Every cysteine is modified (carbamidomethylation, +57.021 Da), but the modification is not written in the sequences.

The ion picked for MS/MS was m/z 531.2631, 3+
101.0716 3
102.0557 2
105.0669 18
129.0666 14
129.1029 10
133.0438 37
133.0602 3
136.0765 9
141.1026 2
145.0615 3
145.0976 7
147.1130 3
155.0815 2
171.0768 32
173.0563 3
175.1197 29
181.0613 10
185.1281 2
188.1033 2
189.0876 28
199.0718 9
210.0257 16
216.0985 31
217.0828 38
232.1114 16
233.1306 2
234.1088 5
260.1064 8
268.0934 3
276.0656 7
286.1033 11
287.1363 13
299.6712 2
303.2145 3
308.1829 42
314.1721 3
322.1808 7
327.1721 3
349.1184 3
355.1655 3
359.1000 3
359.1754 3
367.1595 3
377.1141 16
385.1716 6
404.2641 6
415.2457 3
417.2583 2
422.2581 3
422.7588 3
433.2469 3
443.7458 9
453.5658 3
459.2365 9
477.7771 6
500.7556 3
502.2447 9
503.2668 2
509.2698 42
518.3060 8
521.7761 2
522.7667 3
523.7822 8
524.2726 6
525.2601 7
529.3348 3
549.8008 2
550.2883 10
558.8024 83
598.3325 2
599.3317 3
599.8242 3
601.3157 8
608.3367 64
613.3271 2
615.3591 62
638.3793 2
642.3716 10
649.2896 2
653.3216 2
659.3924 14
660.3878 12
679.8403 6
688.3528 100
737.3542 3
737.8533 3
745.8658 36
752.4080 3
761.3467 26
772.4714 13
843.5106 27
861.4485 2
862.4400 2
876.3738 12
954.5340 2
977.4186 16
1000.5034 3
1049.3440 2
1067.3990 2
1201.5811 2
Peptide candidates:
1. TDCVVMRDPNTKR, near certain, 99%
Monoisotopic mass: 1590.7606 Da
Explained intensity: 66%
Neutral mass: 1590.767 Da
Stretches of unproven order: R7-D8
Identified fragments: {"imm C(cam)": 133.0438, "y1": 175.1197, "NT-CO internal": 188.1033, "a2": 189.0876, "b2-H2O": 199.0718, "NT internal": 216.0985, "b2": 217.0828, "CV-CO internal": 232.1114, "CV internal": 260.1064, "DC internal": 276.0656, "y5-NH3²⁺": 299.6712, "y2": 303.2145, "y5²⁺": 308.1829, "a3": 349.1184, "b3-H2O": 359.1000, "CVV internal": 359.1754, "b3": 377.1141, "y3": 404.2641, "y7²⁺": 443.7458, "y11³⁺": 459.2365, "y8-NH3²⁺": 500.7556, "VMRD internal": 502.2447, "y8²⁺": 509.2698, "y4": 518.3060, "prec-H2O³⁺": 525.2601, "y9-H2O²⁺": 549.8008, "y9-NH3²⁺": 550.2883, "y9²⁺": 558.8024, "y5-NH3": 598.3325, "y10-H2O²⁺": 599.3317, "y10-NH3²⁺": 599.8242, "y10²⁺": 608.3367, "y5": 615.3591, "y11-NH3²⁺": 679.8403, "y11²⁺": 688.3528, "y12-NH3²⁺": 737.3542, "y12-NH3²⁺ isotope": 737.8533, "y12²⁺": 745.8658, "b8": 977.4186, "y8-NH3": 1000.5034}

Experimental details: The sample was taken from Homo sapiens. Sample details: extract: whole proteome; method: triplex SILAC (light/medium/heavy), basic reversed-phase fractionation, Q Exactive; silac mix: light DMSO, medium lenalidomide 1 uM, heavy lenalidomide 10 uM; fraction: 14. Frag. method: HCD.